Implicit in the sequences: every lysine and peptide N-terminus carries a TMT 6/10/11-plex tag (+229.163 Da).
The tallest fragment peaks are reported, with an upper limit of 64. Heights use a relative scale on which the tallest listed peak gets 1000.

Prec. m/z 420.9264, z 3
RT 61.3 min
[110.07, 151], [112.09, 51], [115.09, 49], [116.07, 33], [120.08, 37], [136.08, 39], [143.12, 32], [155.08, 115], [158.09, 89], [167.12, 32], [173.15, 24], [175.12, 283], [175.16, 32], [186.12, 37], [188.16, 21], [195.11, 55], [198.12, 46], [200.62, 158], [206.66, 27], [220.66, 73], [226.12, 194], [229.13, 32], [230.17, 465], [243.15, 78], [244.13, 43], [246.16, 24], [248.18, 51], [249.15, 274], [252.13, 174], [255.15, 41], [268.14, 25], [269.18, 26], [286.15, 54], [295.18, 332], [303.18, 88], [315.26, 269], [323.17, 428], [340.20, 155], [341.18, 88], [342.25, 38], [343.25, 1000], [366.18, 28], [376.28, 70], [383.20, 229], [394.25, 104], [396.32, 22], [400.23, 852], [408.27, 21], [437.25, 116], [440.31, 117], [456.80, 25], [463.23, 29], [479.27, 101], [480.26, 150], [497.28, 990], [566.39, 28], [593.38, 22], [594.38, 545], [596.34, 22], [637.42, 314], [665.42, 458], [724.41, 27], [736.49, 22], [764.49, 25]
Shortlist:
1. LPPGAVPPGAR (0.99)
Theoretical neutral mass: 1259.7553 Da
Cleavages seen: 10 of 10
Protein's organism: Homo sapiens
Neutral mass: 1259.757 Da
Order taken from the database: none
Ions assigned:
[110.07, 151] "unassigned", [112.09, 51] "immonium R-NH3", [115.09, 49] "unassigned", [116.07, 33] "unassigned", [120.08, 37] "unassigned", [136.08, 39] "unassigned", [143.12, 32] "unassigned", [155.08, 115] "internal-PG", [158.09, 89] "y1-NH3", [167.12, 32] "internal-PP-CO", [173.15, 24] "unassigned", [175.12, 283] "y1", [175.16, 32] "unassigned", [186.12, 37] "unassigned", [188.16, 21] "unassigned", [195.11, 55] "internal-PP", [198.12, 46] "unassigned", [200.62, 158] "y4 2+", [206.66, 27] "unassigned", [220.66, 73] "unassigned", [226.12, 194] "internal-PGA", [229.13, 32] "y2-NH3", [230.17, 465] "intact tag", [243.15, 78] "unassigned", [244.13, 43] "unassigned", [246.16, 24] "y2", [248.18, 51] "unassigned", [249.15, 274] "y5 2+", [252.13, 174] "internal-PPG", [255.15, 41] "unassigned", [268.14, 25] "unassigned", [269.18, 26] "unassigned", [286.15, 54] "y3-NH3", [295.18, 332] "unassigned", [303.18, 88] "y3", [315.26, 269] "a1", [323.17, 428] "internal-PPGA", [340.20, 155] "unassigned", [341.18, 88] "unassigned", [342.25, 38] "unassigned", [343.25, 1000] "b1", [366.18, 28] "unassigned", [376.28, 70] "unassigned", [383.20, 229] "y4-NH3", [394.25, 104] "unassigned", [396.32, 22] "unassigned", [400.23, 852] "y4", [408.27, 21] "unassigned", [437.25, 116] "unassigned", [440.31, 117] "b2", [456.80, 25] "unassigned", [463.23, 29] "unassigned", [479.27, 101] "unassigned", [480.26, 150] "y5-NH3", [497.28, 990] "y5", [566.39, 28] "a4", [593.38, 22] "unassigned", [594.38, 545] "b4", [596.34, 22] "unassigned", [637.42, 314] "a5", [665.42, 458] "b5", [724.41, 27] "y8", [736.49, 22] "a6", [764.49, 25] "b6"

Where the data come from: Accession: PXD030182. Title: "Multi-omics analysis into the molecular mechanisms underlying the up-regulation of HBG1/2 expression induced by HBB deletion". organism=Homo sapiens. The study asks how homozygous knockout of HBB in the human erythroid progenitor cell line HUDEP2 leads to up-regulation of HBG1/2 (fetal globin). Wild-type and HBB-knockout cells (three biological replicates each) were compared by ATAC-seq, RNA-seq, TMT-labelled proteomics and TiO2-enriched phosphoproteomics. Sample details: strain: HUDEP2; material: cells; mixed conditions: wild type and HBB knockout. The enzyme used for digestion was trypsin. The fragmentation method was HCD, and the measurements were made on LTQ Orbitrap.